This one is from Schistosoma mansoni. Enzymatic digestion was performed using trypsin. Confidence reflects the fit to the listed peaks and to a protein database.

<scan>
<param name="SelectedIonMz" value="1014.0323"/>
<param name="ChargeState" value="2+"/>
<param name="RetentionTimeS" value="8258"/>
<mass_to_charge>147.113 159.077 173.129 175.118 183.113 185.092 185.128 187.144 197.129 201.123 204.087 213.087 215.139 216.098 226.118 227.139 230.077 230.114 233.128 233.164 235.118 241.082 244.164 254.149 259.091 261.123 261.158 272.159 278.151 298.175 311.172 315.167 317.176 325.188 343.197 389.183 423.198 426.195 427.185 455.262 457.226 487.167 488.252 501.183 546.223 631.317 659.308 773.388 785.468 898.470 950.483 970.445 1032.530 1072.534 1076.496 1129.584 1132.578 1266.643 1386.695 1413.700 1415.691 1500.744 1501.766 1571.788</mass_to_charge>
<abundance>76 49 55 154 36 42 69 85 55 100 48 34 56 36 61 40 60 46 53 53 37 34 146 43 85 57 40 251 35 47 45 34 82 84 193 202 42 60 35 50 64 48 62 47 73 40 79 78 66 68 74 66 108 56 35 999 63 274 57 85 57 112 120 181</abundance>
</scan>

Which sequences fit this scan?
#1 SALAIASFHPSC(+57.02)PVVAIMR: 99%

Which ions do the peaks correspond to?
y10 at 1129.584, y11 at 1266.643, b3 at 272.159, b4 at 343.197, y14 at 1571.788, y1 at 175.118, a3 at 244.164, y13 at 1500.744, y9 at 1032.530, y12 at 1413.700, b4-H2O at 325.188, internal-AL at 185.128, b9 at 898.470, y7 at 785.468, internal-PV at 197.129, b2 at 159.077, b3-H2O at 254.149, internal-PS at 185.092, internal-HP at 235.118

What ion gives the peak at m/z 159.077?
Peak at m/z 159.077, assigned b2: the first 2 residues (SA), charge 1+.

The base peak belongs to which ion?
m/z 1129.584 corresponds to y10, i.e. the last 10 residues (PSCPVVAIMR), charge 1+.

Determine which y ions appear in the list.
y1, y7, y9, y10, y11, y12, y13 and y14.

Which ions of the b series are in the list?
b2, b3, b4 and b9.